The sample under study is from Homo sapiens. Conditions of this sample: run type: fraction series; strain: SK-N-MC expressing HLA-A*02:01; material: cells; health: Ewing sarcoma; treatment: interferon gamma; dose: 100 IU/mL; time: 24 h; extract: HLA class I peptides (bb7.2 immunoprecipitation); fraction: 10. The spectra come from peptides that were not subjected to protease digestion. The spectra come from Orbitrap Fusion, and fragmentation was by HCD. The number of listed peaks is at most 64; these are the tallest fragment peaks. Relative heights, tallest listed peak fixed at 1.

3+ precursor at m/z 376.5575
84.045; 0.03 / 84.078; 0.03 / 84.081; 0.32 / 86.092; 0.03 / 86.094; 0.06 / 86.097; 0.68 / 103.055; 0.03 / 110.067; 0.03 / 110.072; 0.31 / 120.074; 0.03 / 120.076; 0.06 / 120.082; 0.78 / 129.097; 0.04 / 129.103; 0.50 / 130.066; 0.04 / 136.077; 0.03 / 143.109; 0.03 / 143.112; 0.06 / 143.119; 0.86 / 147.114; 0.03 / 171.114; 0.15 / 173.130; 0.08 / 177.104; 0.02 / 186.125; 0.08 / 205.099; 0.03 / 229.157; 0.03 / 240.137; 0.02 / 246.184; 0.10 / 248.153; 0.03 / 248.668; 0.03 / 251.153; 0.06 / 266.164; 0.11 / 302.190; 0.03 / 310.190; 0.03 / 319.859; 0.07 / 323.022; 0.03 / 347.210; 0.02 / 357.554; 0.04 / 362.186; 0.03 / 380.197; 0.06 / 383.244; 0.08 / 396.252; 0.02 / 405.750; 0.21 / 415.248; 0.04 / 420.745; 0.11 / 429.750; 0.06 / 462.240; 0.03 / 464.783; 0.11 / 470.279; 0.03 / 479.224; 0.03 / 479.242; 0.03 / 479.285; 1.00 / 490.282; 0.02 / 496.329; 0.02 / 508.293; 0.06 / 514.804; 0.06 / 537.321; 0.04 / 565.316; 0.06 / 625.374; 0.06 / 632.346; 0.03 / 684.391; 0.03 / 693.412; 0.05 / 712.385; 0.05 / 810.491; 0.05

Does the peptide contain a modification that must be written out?
No modifications to list.

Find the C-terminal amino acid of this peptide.
V, that is, valine.

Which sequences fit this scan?
  GLFGKELHKV (confidence 99%)

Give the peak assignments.
246.184 [y2+]; 383.244 [y3+]; 496.329 [y4+]; 248.668 [y4++]; 625.374 [y5+]; 810.491 [y7+]; 405.750 [y7++]; 479.285 [y8++]; 319.859 [y8+++]; 357.554 [y9+++]; 171.114 [b2+]; 632.346 [b6+]; 229.157 [y2-NH3+]; 470.279 [y8-H2O++]; 143.119 [a2+]; 177.104 [internal FG-CO]; 186.125 [internal GK]; 205.099 [internal FG]; 251.153 [internal LH]; 266.164 [internal HK]; 362.186 [internal ELH-H2O]; 380.197 [internal ELH]; 462.240 [internal FGKE]; 508.293 [internal KELH]; 84.045 [immonium E-H2O]; 84.081 [immonium K-NH3]; 86.097 [immonium L/I]; 110.072 [immonium H]; 120.082 [immonium F]